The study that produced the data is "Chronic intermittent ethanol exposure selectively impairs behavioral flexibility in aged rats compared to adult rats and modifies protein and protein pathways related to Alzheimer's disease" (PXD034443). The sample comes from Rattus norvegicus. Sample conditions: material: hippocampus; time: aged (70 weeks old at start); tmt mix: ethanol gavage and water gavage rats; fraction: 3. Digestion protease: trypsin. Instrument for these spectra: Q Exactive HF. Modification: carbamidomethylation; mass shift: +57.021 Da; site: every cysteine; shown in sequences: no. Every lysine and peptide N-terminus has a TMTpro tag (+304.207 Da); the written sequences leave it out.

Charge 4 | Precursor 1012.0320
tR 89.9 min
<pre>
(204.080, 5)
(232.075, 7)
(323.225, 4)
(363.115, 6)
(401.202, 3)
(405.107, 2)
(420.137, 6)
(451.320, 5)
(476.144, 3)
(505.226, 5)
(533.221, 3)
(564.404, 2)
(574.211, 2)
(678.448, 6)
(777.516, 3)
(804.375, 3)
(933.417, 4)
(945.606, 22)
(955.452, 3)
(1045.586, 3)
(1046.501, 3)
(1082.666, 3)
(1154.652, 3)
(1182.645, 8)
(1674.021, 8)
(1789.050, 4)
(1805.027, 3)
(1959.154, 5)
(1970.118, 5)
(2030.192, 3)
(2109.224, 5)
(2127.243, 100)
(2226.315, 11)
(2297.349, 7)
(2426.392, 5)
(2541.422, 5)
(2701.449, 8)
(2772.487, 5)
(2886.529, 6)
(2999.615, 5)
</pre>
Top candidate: CAMGITAVEILNACDEAVPAAVDSLSHPAVNLK (0.60)
Fragment annotation: 451.320 y1, 564.404 y2, 678.448 y3, 777.516 y4, 945.606 y6, 1082.666 y7, 1805.027 y15-H2O